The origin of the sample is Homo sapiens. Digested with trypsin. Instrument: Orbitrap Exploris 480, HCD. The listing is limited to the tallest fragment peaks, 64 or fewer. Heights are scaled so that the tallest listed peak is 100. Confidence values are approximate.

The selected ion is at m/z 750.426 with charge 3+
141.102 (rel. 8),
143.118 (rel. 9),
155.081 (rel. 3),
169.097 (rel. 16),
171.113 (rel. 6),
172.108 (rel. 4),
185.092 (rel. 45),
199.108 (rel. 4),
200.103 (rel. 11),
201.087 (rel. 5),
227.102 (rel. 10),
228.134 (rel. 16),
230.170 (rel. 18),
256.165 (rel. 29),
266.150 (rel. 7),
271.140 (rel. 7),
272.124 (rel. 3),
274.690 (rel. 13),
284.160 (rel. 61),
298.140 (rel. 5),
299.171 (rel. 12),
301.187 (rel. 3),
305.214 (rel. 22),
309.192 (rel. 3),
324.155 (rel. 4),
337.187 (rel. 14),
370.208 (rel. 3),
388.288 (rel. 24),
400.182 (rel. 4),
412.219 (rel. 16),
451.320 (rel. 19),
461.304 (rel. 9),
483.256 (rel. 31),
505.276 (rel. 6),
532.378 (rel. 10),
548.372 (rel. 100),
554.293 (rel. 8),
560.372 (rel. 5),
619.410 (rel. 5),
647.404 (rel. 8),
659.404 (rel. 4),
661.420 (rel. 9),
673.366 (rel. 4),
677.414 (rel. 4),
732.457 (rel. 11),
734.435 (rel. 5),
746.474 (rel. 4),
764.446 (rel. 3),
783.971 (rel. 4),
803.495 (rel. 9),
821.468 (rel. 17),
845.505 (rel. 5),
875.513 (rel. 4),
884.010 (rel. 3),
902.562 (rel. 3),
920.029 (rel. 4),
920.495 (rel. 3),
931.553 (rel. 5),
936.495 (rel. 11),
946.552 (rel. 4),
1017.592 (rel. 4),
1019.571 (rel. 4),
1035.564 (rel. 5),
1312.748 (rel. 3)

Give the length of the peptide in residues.
Peptide length = 16 residues.

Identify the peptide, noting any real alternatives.
(ac)-AAVQAAEVK(tmtpro)VDGSEPK(tmtpro) [confident]

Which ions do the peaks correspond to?
451.32 [y1], 548.37 [y2], 274.69 [y2++], 677.41 [y3], 764.45 [y4], 821.47 [y5], 936.50 [y6], 1035.56 [y7], 734.44 [y8++], 783.97 [y9++], 884.01 [y11++], 185.09 [b2], 284.16 [b3], 412.22 [b4], 483.26 [b5], 554.29 [b6], 659.40 [y3-H2O], 266.15 [b3-H2O], 256.17 [a3], 143.12 [AV-CO internal], 171.11 [AV internal], 172.11 [QA-CO internal], 199.11 [EP-CO internal], 200.10 [QA internal], 201.09 [AE internal], 227.10 [EP internal], 228.13 [VQ internal], 271.14 [QAA internal], 272.12 [AAE internal], 299.17 [AVQ internal], 370.21 [AVQA internal], 400.18 [QAAE internal], 532.38 [VK(tmtpro) internal], 647.40 [K(tmtpro)VD internal], 661.42 [EVK(tmtpro) internal], 732.46 [AEVK(tmtpro) internal], 746.47 [VK(tmtpro)VD internal], 305.21 [intact tag]

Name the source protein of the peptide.
Lysine--tRNA ligase (KARS1, Q15046), residues 2 to 17.

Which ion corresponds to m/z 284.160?
Peak m/z 284.160 -> b3: the first 3 residues (AAV), charge 1+.